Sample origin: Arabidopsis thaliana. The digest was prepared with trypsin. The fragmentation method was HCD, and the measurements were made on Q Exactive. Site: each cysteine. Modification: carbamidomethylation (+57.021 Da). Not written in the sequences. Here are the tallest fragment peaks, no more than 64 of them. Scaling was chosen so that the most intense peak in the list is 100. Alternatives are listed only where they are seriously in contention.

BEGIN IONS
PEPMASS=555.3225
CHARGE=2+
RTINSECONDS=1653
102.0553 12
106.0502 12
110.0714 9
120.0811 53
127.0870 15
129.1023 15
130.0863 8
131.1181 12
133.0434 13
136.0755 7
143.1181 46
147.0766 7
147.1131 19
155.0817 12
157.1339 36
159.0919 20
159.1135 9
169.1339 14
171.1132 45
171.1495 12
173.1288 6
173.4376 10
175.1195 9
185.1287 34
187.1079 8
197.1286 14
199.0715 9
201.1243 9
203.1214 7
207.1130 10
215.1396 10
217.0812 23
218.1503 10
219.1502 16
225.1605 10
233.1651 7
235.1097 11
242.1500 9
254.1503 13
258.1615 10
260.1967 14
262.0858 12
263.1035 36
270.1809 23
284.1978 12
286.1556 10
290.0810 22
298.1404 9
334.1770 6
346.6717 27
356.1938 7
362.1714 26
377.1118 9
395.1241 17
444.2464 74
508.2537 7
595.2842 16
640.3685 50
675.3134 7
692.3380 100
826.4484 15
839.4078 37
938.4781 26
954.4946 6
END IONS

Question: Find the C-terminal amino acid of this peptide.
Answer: K, lysine.

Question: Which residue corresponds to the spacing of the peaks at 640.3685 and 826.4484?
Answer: Delta = 186.0799; match: tryptophan (W) (residue mass 186.0793).

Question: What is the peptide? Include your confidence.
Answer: {"AIVWPVPEAK": "confident"}

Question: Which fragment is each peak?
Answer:
- y4, 444.2464
- y6, 640.3685
- a2, 157.1339
- b2, 185.1287
- W immonium, 159.0919
- y1, 147.1131
- y7, 826.4484
- y1-H2O, 129.1023
- b3, 284.1978
- E immonium, 102.0553
- y2, 218.1503
- internal PEA, 298.1404
- y2-NH3, 201.1243
- y1-NH3, 130.0863

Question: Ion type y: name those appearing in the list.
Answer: y1, y2, y4, y6 and y7.

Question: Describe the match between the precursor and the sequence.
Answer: Compared with the calculated m/z (555.3213), the error amounts to +2.1 ppm.